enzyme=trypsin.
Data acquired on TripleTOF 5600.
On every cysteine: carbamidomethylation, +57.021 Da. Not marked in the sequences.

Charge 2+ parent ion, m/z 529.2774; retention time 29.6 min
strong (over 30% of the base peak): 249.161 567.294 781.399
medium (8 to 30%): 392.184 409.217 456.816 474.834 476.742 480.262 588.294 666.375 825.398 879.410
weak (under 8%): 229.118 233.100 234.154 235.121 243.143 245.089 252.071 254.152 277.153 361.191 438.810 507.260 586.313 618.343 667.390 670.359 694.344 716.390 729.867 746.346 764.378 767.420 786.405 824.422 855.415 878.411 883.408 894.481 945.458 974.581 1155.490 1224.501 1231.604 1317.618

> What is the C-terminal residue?
Arginine (R)

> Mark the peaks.
- 229.118: internal ID
- 235.121: internal PH
- 249.161: a2
- 277.153: b2
- 392.184: b3
- 480.262: y4
- 567.294: y5
- 666.375: y6
- 764.378: y7-NH3
- 781.399: y7
- 894.481: y8

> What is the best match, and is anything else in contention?
YIDVSAPHR
Conf.: 99%
Other possibilities: none in contention

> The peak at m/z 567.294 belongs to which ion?
The ion observed at m/z 567.294 is y5. It represents the last 5 residues (SAPHR), charge 1+.